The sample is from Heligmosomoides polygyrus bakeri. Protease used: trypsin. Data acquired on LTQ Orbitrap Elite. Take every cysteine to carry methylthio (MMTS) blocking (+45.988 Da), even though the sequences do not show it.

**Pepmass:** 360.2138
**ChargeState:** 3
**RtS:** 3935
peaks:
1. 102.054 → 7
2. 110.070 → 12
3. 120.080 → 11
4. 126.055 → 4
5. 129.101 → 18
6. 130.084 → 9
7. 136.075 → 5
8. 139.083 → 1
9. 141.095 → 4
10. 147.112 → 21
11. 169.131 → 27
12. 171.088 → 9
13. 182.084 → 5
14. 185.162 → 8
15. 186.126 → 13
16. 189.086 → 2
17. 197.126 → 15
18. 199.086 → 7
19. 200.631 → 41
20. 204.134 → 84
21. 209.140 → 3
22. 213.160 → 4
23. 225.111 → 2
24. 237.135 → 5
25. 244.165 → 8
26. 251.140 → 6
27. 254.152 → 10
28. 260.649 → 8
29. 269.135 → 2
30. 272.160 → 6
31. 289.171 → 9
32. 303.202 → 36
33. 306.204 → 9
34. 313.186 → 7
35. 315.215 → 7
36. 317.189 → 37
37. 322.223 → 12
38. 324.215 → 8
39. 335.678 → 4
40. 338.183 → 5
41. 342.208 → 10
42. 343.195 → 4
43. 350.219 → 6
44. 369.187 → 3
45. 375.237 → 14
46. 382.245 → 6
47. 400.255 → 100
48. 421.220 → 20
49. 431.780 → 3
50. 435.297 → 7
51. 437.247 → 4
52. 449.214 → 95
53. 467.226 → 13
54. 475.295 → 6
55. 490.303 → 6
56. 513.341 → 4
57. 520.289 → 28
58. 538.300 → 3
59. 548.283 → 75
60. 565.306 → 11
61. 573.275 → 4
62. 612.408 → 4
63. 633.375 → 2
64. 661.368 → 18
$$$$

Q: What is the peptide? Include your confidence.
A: ESLHVIPVGK (secure)

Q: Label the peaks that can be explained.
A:
102.05 a1
110.07 imm H
129.10 y1-H2O
130.08 y1-NH3
147.11 y1
189.09 a2
200.63 y4++
204.13 y2
209.14 internal HV-CO
213.16 internal VI
225.11 b4-H2O++
237.14 internal HV
254.15 internal PVG
303.20 y3
338.18 internal SLH
350.22 internal LHV
375.24 y7++
382.25 y4-H2O
400.26 y4
431.78 y8++
449.21 b4-H2O
467.23 b4
475.30 y9++
513.34 y5
548.28 b5-H2O
612.41 y6
661.37 b6-H2O

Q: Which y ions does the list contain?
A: y1, y2, y3, y4, y5, y6, y7, y8 and y9.